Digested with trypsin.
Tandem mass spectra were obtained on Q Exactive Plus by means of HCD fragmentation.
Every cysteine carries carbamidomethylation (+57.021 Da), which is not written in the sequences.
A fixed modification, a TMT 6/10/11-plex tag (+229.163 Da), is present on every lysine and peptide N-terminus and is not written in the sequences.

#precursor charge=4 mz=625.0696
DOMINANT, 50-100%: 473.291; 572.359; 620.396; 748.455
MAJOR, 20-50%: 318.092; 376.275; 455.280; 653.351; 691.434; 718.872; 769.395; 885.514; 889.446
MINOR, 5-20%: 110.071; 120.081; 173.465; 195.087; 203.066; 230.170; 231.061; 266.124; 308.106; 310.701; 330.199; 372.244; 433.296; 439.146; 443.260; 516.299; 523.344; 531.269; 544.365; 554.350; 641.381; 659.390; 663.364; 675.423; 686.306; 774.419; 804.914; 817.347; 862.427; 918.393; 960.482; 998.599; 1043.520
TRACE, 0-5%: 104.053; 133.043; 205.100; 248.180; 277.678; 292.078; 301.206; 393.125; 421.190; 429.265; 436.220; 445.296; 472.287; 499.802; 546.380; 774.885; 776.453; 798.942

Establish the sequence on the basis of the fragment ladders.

Precursor: m/z 625.0696; charge: 4+; neutral mass: 2496.249 Da.

With water plus a proton (19.018) as the starting point, the y ladder from the C-terminus reads:
y1 376.275: +357.257 = K(+229.16)
y2 523.344: +147.069 = F
y3 620.396: +97.052 = P
y4 691.434: +71.038 = A
y5 748.455: +57.021 = G
y6 885.514: +137.059 = H
y7 998.599: +113.085 = L/I
From the last y ion to the intact peptide (MH+): 1498.66 = a stretch of undetermined residues

In the b series, reading runs from the N-terminus and begins at a proton (1.007):
b1 301.206: +300.199 = A with the terminal +229.16
b2 372.244: +71.038 = A
b3 473.291: +101.047 = T
b4 572.359: +99.068 = V
b5 659.390: +87.031 = S
b6 774.419: +115.029 = D
b7 889.446: +115.027 = D
b8 960.482: +71.036 = A

Between the cleavages of b 960.482 and y 998.599, by the precursor mass: 539.18 = a stretch of undetermined residues

Result: AATVSDDA[539.18 Da]LHGAPFK, incomplete where a mass is shown. Mass does not tell L from I, so L stands for either.

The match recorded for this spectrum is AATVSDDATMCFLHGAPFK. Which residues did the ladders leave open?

539.18 = TMC[Carbamidomethyl]F (calculated 539.187)
Calculated mass 2496.255 Da; observed 2496.249 Da.

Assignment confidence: very strong
Peak labels: 104.053 is immonium M, 110.071 is immonium H, 120.081 is immonium F, 133.043 is immonium C(cam), 195.087 is int HG, 203.066 is int SD, 230.170 is intact tag, 231.061 is int DD, 266.124 is int HGA, 292.078 is int MC, 301.206 is b1, 308.106 is int CF, 310.701 is y3²⁺, 318.092 is int SDD, 372.244 is b2, 376.275 is y1, 393.125 is int TMC, 421.190 is int CFL, 439.146 is int MCF, 443.260 is y6²⁺, 445.296 is a3, 455.280 is b3-H2O, 473.291 is b3, 499.802 is y7²⁺, 523.344 is y2, 544.365 is a4, 554.350 is b4-H2O, 572.359 is b4, 620.396 is y3, 641.381 is b5-H2O, 653.351 is y9²⁺, 659.390 is b5, 691.434 is y4, 718.872 is y10²⁺, 748.455 is y5, 769.395 is y11²⁺, 774.419 is b6, 804.914 is y12²⁺, 862.427 is y13²⁺, 885.514 is y6, 889.446 is b7, 960.482 is b8, 998.599 is y7, 1043.520 is b9-H2O